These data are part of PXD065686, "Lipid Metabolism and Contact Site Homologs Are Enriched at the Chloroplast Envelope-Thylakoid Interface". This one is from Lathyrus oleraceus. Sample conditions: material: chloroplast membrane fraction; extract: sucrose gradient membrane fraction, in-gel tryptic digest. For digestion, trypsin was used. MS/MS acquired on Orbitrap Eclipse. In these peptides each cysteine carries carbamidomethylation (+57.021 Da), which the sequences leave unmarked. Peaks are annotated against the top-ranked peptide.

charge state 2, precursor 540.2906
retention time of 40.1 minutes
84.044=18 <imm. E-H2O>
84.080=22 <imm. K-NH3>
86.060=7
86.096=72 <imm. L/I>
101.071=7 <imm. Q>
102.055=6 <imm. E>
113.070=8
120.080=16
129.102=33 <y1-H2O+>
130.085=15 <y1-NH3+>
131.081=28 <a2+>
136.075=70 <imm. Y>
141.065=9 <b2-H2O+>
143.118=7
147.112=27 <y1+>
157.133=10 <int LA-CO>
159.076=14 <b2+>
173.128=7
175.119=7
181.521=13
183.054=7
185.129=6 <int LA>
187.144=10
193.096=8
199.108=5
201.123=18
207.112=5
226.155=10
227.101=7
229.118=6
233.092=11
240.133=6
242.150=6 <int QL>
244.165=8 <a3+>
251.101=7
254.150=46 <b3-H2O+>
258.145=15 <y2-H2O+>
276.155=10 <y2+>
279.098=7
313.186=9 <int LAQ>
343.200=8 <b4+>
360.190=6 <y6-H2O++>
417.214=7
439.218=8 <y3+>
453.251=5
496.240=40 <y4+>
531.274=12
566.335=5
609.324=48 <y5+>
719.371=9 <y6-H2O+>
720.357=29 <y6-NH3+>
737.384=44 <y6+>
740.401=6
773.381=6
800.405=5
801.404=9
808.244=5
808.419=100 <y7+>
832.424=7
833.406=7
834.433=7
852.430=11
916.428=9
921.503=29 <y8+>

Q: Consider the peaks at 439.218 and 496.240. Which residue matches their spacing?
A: Observed difference: 57.022. Matching residue: glycine (G). Residue mass: 57.021.

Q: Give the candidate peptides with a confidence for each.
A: GTLAQLGYEK
Confidence: confident, 99%